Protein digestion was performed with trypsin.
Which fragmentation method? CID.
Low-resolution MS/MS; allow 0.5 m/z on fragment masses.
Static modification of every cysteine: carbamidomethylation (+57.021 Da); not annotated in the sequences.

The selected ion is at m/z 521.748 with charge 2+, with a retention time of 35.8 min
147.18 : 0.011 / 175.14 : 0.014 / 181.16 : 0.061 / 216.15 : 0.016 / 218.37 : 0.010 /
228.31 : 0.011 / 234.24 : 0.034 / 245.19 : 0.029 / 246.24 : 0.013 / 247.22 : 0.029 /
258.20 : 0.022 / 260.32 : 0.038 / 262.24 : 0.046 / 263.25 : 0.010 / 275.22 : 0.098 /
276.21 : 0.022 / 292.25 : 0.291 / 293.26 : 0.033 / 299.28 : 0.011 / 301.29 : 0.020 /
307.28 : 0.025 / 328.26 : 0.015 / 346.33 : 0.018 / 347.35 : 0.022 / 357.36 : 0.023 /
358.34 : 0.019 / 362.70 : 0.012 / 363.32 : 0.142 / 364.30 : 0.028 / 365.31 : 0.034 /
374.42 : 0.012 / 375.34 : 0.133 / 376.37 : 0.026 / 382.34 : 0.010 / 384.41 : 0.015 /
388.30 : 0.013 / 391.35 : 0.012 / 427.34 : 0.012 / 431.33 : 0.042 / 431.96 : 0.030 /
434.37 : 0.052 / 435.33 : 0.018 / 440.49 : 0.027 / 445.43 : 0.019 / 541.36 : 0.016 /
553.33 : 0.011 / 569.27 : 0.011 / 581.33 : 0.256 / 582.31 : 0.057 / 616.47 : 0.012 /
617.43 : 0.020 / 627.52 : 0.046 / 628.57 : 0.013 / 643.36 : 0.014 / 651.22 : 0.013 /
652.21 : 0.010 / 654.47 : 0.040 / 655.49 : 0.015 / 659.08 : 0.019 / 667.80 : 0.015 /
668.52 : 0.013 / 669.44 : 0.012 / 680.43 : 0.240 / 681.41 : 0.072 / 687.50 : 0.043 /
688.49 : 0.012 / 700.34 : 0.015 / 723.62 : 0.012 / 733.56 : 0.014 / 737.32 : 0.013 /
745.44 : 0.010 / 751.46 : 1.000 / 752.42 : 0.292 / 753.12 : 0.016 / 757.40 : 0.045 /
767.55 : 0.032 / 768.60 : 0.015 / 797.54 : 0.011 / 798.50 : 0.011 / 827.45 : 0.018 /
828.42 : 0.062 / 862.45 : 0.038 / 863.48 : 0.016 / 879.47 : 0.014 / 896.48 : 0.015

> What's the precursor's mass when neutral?
Taking the proton mass 1.00728 off the m/z and then multiplying by 2 gives 1041.481 Da.

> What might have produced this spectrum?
{"YQAVTDM[Oxidation]AK": 0.99}

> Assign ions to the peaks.
* 275.22 = b2-NH3
* 292.25 = b2
* 347.35 = y3-H2O
* 363.32 = b3
* 364.30 = b3 iso1
* 365.31 = y3
* 434.37 = a4
* 440.49 = y8 2+
* 581.33 = y5
* 582.31 = y5 iso1
* 680.43 = y6
* 681.41 = y6 iso1
* 751.46 = y7
* 752.42 = y7 iso1
* 862.45 = y8-NH3
* 863.48 = y8-NH3 iso1